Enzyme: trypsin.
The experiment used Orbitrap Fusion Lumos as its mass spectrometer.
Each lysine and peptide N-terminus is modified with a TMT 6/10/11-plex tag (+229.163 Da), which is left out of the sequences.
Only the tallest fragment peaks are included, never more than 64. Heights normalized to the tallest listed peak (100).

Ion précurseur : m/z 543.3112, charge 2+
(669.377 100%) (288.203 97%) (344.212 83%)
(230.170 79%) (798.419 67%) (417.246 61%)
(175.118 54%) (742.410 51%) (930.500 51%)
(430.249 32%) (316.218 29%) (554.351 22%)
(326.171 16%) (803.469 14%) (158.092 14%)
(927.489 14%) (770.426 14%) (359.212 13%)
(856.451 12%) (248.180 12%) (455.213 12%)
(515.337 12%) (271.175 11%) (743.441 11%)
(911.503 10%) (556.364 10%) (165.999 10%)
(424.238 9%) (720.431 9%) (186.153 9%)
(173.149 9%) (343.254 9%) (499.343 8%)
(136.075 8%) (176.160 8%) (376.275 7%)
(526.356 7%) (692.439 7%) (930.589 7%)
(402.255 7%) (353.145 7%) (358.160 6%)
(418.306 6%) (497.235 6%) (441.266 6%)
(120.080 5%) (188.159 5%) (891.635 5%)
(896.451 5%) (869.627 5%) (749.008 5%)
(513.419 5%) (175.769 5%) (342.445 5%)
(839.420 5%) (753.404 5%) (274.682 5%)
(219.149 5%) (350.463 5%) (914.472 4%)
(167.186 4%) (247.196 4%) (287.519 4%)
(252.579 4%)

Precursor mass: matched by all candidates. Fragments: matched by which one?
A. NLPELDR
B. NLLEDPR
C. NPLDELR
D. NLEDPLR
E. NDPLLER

The answer is NPLDELR, option C. The b and y ions that match come to 5 for A, 4 for B, 10 for C, 6 for D and 6 for E.

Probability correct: 0.95
Fragment ions:
669.377 b4
288.203 y2
344.212 b1
230.170 cleaved tag
798.419 b5
417.246 y3
175.118 y1
742.410 y6
316.218 a1
554.351 b3
326.171 internal-PLD
158.092 y1-17
770.426 a5
455.213 internal-PLDE
271.175 y2-17
911.503 b6
424.238 b2-17
526.356 a3
358.160 internal-LDE
441.266 b2